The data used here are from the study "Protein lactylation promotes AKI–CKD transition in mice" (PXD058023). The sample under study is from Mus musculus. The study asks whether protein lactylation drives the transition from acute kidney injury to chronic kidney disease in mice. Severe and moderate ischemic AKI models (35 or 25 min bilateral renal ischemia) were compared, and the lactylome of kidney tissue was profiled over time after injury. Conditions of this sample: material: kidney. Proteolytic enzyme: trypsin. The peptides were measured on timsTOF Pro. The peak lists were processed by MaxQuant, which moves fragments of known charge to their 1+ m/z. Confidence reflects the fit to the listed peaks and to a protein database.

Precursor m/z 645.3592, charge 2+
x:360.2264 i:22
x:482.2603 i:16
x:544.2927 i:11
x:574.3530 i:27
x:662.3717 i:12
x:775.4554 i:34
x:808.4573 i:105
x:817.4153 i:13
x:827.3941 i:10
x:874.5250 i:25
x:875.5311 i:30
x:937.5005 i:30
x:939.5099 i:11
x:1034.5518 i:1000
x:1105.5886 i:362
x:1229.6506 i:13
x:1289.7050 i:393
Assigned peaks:
y4 360.2264
y5 574.3530
y7 808.4573
y8 937.5005
y9 1034.5518
y10 1105.5886
b5 482.2603
y10-H2O++ 544.2927
prec 1289.7050
Top hit: ALAPEYAK(hib)AAAK
Confidence: fairly confident
Calculated mass: 1288.7027 Da
Error: +0.9 ppm
Matched intensity: 93%
Source protein: Protein disulfide-isomerase (P4hb, P09103)
Taxon: Mus musculus